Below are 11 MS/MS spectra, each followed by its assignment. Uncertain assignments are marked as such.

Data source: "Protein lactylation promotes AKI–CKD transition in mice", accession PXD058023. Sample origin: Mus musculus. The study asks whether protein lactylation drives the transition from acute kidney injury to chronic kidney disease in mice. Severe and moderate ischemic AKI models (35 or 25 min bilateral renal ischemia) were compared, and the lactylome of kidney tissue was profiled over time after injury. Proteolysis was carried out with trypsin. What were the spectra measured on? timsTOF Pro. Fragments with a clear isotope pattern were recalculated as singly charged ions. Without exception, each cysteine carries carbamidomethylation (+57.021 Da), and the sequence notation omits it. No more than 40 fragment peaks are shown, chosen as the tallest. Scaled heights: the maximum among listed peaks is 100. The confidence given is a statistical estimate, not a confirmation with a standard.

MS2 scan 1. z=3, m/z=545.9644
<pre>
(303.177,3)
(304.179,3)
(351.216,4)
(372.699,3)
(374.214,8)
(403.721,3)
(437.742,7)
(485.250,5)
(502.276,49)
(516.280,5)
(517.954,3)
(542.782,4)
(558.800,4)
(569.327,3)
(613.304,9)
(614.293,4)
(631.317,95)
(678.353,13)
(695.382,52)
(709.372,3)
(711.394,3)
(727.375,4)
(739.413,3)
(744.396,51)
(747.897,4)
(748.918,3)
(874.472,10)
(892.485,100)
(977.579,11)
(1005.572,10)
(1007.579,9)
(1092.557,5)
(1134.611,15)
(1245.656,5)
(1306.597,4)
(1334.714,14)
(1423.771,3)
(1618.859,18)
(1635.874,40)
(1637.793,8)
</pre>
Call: AAVHLEGK[hydroxyisobutyryl]IEQAQR (prob. 40%)
Neutral mass: 1634.871 Da
Assigned peaks:
<pre>
(303.177,3) "y(2)"
(304.179,3) "?"
(351.216,4) "?"
(372.699,3) "y(6)(2+)"
(374.214,8) "y(3)"
(403.721,3) "?"
(437.742,7) "b(8)-H2O(2+)"
(485.250,5) "y(4)-NH3"
(502.276,49) "y(4)"
(516.280,5) "?"
(517.954,3) "?"
(542.782,4) "?"
(558.800,4) "b(10)-H2O(2+)"
(569.327,3) "?"
(613.304,9) "y(5)-H2O"
(614.293,4) "y(5)-NH3"
(631.317,95) "y(5)"
(678.353,13) "b(7)"
(695.382,52) "?"
(709.372,3) "?"
(711.394,3) "?"
(727.375,4) "y(6)-NH3"
(739.413,3) "?"
(744.396,51) "y(6)"
(747.897,4) "?"
(748.918,3) "?"
(874.472,10) "b(8)-H2O"
(892.485,100) "b(8)"
(977.579,11) "a(9)"
(1005.572,10) "b(9)"
(1007.579,9) "?"
(1092.557,5) "?"
(1134.611,15) "b(10)"
(1245.656,5) "b(11)-NH3"
(1306.597,4) "?"
(1334.714,14) "?"
(1423.771,3) "?"
(1618.859,18) "?"
(1635.874,40) "prec"
(1637.793,8) "?"
</pre>

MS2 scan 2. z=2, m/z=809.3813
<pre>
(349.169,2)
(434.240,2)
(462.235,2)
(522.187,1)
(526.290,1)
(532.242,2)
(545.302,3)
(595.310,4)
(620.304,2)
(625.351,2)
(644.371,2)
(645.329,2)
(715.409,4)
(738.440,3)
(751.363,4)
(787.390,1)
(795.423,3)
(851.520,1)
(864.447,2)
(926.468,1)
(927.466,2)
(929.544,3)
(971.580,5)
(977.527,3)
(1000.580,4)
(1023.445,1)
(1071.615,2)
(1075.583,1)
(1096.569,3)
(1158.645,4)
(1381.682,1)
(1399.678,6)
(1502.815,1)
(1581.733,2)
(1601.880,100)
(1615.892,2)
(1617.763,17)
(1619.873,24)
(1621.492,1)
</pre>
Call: SMSTDGLMK[Lactyl]FVDSK (prob. 40%)
Neutral mass: 1616.748 Da
Assigned peaks:
<pre>
(349.169,2) "y(3)"
(434.240,2) "?"
(462.235,2) "?"
(522.187,1) "b(5)"
(526.290,1) "?"
(532.242,2) "?"
(545.302,3) "?"
(595.310,4) "y(5)"
(620.304,2) "?"
(625.351,2) "?"
(644.371,2) "?"
(645.329,2) "?"
(715.409,4) "?"
(738.440,3) "?"
(751.363,4) "?"
(787.390,1) "?"
(795.423,3) "y(6)"
(851.520,1) "?"
(864.447,2) "?"
(926.468,1) "y(7)"
(927.466,2) "?"
(929.544,3) "?"
(971.580,5) "?"
(977.527,3) "?"
(1000.580,4) "?"
(1023.445,1) "b(9)"
(1071.615,2) "?"
(1075.583,1) "?"
(1096.569,3) "y(9)"
(1158.645,4) "?"
(1381.682,1) "y(12)-H2O"
(1399.678,6) "y(12)"
(1502.815,1) "?"
(1581.733,2) "?"
(1601.880,100) "?"
(1615.892,2) "?"
(1617.763,17) "?"
(1619.873,24) "?"
(1621.492,1) "?"
</pre>

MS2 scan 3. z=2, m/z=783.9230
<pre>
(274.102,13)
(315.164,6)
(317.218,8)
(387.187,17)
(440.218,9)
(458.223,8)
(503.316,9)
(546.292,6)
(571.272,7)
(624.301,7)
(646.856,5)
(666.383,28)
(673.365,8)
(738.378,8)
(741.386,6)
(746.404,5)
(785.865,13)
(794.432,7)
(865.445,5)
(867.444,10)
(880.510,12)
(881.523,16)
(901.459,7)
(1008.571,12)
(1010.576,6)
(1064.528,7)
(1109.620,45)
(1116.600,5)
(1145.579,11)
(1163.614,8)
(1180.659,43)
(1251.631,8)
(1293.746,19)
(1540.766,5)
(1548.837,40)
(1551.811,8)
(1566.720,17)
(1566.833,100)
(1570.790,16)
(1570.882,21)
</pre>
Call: DSALATQK[hydroxyisobutyryl]YSVAVK (prob. 90%)
Backbone bonds with an ion: 8 of 13 | Source protein: Isocitrate dehydrogenase [NADP], mitochondrial (Idh2, P54071) | Neutral mass: 1565.831 Da
Assigned peaks:
<pre>
(274.102,13) "b(3)"
(315.164,6) "?"
(317.218,8) "y(3)"
(387.187,17) "b(4)"
(440.218,9) "b(5)-H2O"
(458.223,8) "b(5)"
(503.316,9) "y(5)"
(546.292,6) "?"
(571.272,7) "?"
(624.301,7) "?"
(646.856,5) "?"
(666.383,28) "y(6)"
(673.365,8) "?"
(738.378,8) "?"
(741.386,6) "?"
(746.404,5) "?"
(785.865,13) "?"
(794.432,7) "?"
(865.445,5) "?"
(867.444,10) "?"
(880.510,12) "y(7)"
(881.523,16) "?"
(901.459,7) "b(8)"
(1008.571,12) "y(8)"
(1010.576,6) "?"
(1064.528,7) "b(9)"
(1109.620,45) "y(9)"
(1116.600,5) "?"
(1145.579,11) "?"
(1163.614,8) "y(10)-NH3"
(1180.659,43) "y(10)"
(1251.631,8) "?"
(1293.746,19) "y(11)"
(1540.766,5) "?"
(1548.837,40) "?"
(1551.811,8) "?"
(1566.720,17) "?"
(1566.833,100) "prec"
(1570.790,16) "?"
(1570.882,21) "?"
</pre>

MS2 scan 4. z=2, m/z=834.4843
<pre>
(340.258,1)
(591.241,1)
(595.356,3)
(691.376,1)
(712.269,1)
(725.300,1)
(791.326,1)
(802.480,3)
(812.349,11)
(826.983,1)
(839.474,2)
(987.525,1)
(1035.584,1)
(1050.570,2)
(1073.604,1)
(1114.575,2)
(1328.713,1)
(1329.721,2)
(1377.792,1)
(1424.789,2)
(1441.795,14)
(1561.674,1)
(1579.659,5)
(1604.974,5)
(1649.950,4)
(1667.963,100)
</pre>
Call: LIIK[hydroxyisobutyryl]QM[Oxidation]MLIHTPK (prob. 85%)
Backbone bonds with an ion: 6 of 12 | Neutral mass: 1666.954 Da
Assigned peaks:
<pre>
(340.258,1) "b(3)"
(591.241,1) "?"
(595.356,3) "y(5)"
(691.376,1) "?"
(712.269,1) "?"
(725.300,1) "?"
(791.326,1) "?"
(802.480,3) "prec-CH4SO(2+)"
(812.349,11) "?"
(826.983,1) "?"
(839.474,2) "y(7)"
(987.525,1) "?"
(1035.584,1) "?"
(1050.570,2) "y(9)-CH4SO"
(1073.604,1) "b(8)"
(1114.575,2) "y(9)"
(1328.713,1) "y(10)"
(1329.721,2) "y(10) isotope"
(1377.792,1) "y(11)-CH4SO"
(1424.789,2) "b(11)"
(1441.795,14) "y(11)"
(1561.674,1) "?"
(1579.659,5) "?"
(1604.974,5) "?"
(1649.950,4) "?"
(1667.963,100) "prec"
</pre>

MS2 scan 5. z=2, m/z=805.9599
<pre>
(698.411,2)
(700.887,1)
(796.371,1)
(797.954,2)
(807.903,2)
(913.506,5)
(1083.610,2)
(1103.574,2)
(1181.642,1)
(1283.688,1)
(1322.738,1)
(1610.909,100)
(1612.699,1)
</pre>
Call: TLIEAGLPQK[hydroxyisobutyryl]VAER (prob. 35%)
Neutral mass: 1609.905 Da
Assigned peaks:
<pre>
(698.411,2) "b(7)"
(700.887,1) "?"
(796.371,1) "?"
(797.954,2) "?"
(807.903,2) "?"
(913.506,5) "y(7)"
(1083.610,2) "y(9)"
(1103.574,2) "?"
(1181.642,1) "?"
(1283.688,1) "y(11)"
(1322.738,1) "?"
(1610.909,100) "prec"
(1612.699,1) "?"
</pre>

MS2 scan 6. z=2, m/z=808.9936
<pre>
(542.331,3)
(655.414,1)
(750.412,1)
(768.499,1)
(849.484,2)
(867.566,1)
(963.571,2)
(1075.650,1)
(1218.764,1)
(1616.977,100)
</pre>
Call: AVEVHK[hydroxyisobutyryl]VLLPGLQK (prob. 40%)
Neutral mass: 1615.973 Da
Assigned peaks:
<pre>
(542.331,3) "y(5)"
(655.414,1) "y(6)"
(750.412,1) "b(6)"
(768.499,1) "y(7)"
(849.484,2) "b(7)"
(867.566,1) "y(8)"
(963.571,2) "?"
(1075.650,1) "b(9)"
(1218.764,1) "y(10)"
(1616.977,100) "prec"
</pre>

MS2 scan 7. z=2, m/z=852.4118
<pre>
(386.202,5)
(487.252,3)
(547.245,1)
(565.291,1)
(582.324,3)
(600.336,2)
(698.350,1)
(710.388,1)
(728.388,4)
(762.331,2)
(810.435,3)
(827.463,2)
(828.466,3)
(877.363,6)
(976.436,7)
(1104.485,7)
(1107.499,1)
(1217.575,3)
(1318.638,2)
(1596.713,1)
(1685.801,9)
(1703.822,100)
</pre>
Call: NGK[hydroxyisobutyryl]TIQVDNTDAEGR (prob. 90%)
Backbone bonds with an ion: 7 of 14 | Source protein: Cytosol aminopeptidase (Lap3, Q9CPY7) | Neutral mass: 1702.809 Da
Assigned peaks:
<pre>
(386.202,5) "b(3)"
(487.252,3) "b(4)"
(547.245,1) "y(5)"
(565.291,1) "?"
(582.324,3) "b(5)-H2O"
(600.336,2) "b(5)"
(698.350,1) "?"
(710.388,1) "b(6)-H2O"
(728.388,4) "b(6)"
(762.331,2) "y(7)"
(810.435,3) "b(7)-NH3"
(827.463,2) "b(7)"
(828.466,3) "?"
(877.363,6) "y(8)"
(976.436,7) "y(9)"
(1104.485,7) "y(10)"
(1107.499,1) "?"
(1217.575,3) "y(11)"
(1318.638,2) "y(12)"
(1596.713,1) "?"
(1685.801,9) "?"
(1703.822,100) "prec"
</pre>

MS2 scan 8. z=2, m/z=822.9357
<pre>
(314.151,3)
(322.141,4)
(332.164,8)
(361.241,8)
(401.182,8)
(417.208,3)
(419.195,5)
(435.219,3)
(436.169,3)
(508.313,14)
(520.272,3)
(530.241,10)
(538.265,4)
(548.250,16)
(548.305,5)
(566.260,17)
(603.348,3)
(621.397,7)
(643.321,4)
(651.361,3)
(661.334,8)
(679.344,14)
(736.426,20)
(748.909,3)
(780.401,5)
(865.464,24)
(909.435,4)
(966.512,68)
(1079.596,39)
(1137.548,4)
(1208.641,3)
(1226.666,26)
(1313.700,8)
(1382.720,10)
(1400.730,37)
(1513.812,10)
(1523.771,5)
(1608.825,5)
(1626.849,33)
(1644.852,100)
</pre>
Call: MLSSFLTEDLFK[hydroxyisobutyryl]K (prob. 90%)
Backbone bonds with an ion: 11 of 12 | Source protein: Aminopeptidase N (Anpep, P97449) | Neutral mass: 1643.857 Da
Assigned peaks:
<pre>
(314.151,3) "b(3)-H2O"
(322.141,4) "internal SSF"
(332.164,8) "b(3)"
(361.241,8) "y(2)"
(401.182,8) "b(4)-H2O"
(417.208,3) "?"
(419.195,5) "b(4)"
(435.219,3) "?"
(436.169,3) "?"
(508.313,14) "y(3)"
(520.272,3) "?"
(530.241,10) "?"
(538.265,4) "a(5)"
(548.250,16) "b(5)-H2O"
(548.305,5) "?"
(566.260,17) "b(5)"
(603.348,3) "?"
(621.397,7) "y(4)"
(643.321,4) "?"
(651.361,3) "?"
(661.334,8) "b(6)-H2O"
(679.344,14) "b(6)"
(736.426,20) "y(5)"
(748.909,3) "?"
(780.401,5) "b(7)"
(865.464,24) "y(6)"
(909.435,4) "b(8)"
(966.512,68) "y(7)"
(1079.596,39) "y(8)"
(1137.548,4) "b(10)"
(1208.641,3) "y(9)-H2O"
(1226.666,26) "y(9)"
(1313.700,8) "y(10)"
(1382.720,10) "y(11)-H2O"
(1400.730,37) "y(11)"
(1513.812,10) "y(12)"
(1523.771,5) "?"
(1608.825,5) "?"
(1626.849,33) "?"
(1644.852,100) "prec"
</pre>

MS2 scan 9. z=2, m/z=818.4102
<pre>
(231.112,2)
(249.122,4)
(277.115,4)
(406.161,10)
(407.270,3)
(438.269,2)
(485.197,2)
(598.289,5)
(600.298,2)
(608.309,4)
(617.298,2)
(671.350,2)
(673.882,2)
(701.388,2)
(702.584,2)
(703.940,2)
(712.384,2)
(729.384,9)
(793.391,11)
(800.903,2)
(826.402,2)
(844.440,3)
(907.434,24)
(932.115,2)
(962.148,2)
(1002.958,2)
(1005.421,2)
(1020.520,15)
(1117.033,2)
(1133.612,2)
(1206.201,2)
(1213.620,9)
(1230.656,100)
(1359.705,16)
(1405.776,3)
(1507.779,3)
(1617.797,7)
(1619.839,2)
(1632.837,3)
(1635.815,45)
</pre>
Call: EFEPLLNWMK[hydroxyisobutyryl]DK (prob. 80%) / EFEPLLNWMKDK[hydroxyisobutyryl] (prob. 5%)
Localization is not certain.
Source protein: Endoplasmin (Hsp90b1, P08113) | Neutral mass: 1634.806 Da
Assigned peaks for the leading candidate:
<pre>
(231.112,2) "?"
(249.122,4) "a(2)"
(277.115,4) "b(2)"
(406.161,10) "b(3)"
(407.270,3) "?"
(438.269,2) "internal PLLN"
(485.197,2) "?"
(598.289,5) "b(5)-H2O"
(600.298,2) "?"
(608.309,4) "?"
(617.298,2) "?"
(671.350,2) "y(10)-H2O(2+)"
(673.882,2) "?"
(701.388,2) "a(6)"
(702.584,2) "?"
(703.940,2) "?"
(712.384,2) "?"
(729.384,9) "b(6)"
(793.391,11) "y(5)"
(800.903,2) "?"
(826.402,2) "b(7)-NH3"
(844.440,3) "?"
(907.434,24) "y(6)"
(932.115,2) "?"
(962.148,2) "?"
(1002.958,2) "?"
(1005.421,2) "?"
(1020.520,15) "y(7)"
(1117.033,2) "?"
(1133.612,2) "y(8)"
(1206.201,2) "?"
(1213.620,9) "y(9)-NH3"
(1230.656,100) "y(9)"
(1359.705,16) "y(10)"
(1405.776,3) "?"
(1507.779,3) "?"
(1617.797,7) "?"
(1619.839,2) "?"
(1632.837,3) "?"
(1635.815,45) "prec"
</pre>

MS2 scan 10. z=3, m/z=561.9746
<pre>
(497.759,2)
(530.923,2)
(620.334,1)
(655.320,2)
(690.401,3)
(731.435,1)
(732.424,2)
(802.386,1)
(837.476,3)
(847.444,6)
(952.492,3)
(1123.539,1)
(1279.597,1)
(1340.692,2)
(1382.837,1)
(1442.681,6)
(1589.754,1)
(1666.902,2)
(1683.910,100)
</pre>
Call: HRPDLLDFESLK[hydroxyisobutyryl]K (prob. 35%)
Neutral mass: 1682.902 Da
Assigned peaks:
<pre>
(497.759,2) "b(8)(2+)"
(530.923,2) "?"
(620.334,1) "?"
(655.320,2) "?"
(690.401,3) "y(5)"
(731.435,1) "?"
(732.424,2) "b(6)"
(802.386,1) "?"
(837.476,3) "y(6)"
(847.444,6) "b(7)"
(952.492,3) "y(7)"
(1123.539,1) "b(9)"
(1279.597,1) "?"
(1340.692,2) "?"
(1382.837,1) "?"
(1442.681,6) "?"
(1589.754,1) "?"
(1666.902,2) "?"
(1683.910,100) "prec"
</pre>

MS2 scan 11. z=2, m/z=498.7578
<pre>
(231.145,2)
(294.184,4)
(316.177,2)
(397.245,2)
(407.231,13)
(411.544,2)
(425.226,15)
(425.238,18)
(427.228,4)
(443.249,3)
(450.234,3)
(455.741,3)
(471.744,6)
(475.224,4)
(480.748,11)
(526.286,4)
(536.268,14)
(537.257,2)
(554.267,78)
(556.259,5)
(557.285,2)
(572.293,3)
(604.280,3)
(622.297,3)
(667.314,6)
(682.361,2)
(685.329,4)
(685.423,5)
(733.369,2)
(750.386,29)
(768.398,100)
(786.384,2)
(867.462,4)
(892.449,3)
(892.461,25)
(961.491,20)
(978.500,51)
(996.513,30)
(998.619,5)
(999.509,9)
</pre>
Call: EVK[hydroxyisobutyryl]EMFK (prob. 90%)
Backbone bonds with an ion: 5 of 6 | Source protein: Disabled homolog 2 (Dab2, P98078) | Neutral mass: 995.501 Da
Assigned peaks:
<pre>
(231.145,2) "?"
(294.184,4) "y(2)"
(316.177,2) "?"
(397.245,2) "?"
(407.231,13) "?"
(411.544,2) "?"
(425.226,15) "y(3)"
(425.238,18) "b(3)-H2O"
(427.228,4) "?"
(443.249,3) "b(3)"
(450.234,3) "?"
(455.741,3) "?"
(471.744,6) "?"
(475.224,4) "internal K[hydroxyisobutyryl]EM"
(480.748,11) "?"
(526.286,4) "?"
(536.268,14) "?"
(537.257,2) "?"
(554.267,78) "y(4)"
(556.259,5) "?"
(557.285,2) "?"
(572.293,3) "b(4)"
(604.280,3) "?"
(622.297,3) "?"
(667.314,6) "?"
(682.361,2) "?"
(685.329,4) "b(5)-H2O"
(685.423,5) "?"
(733.369,2) "?"
(750.386,29) "y(5)-H2O"
(768.398,100) "y(5)"
(786.384,2) "?"
(867.462,4) "y(6)"
(892.449,3) "?"
(892.461,25) "?"
(961.491,20) "?"
(978.500,51) "?"
(996.513,30) "prec"
(998.619,5) "?"
(999.509,9) "?"
</pre>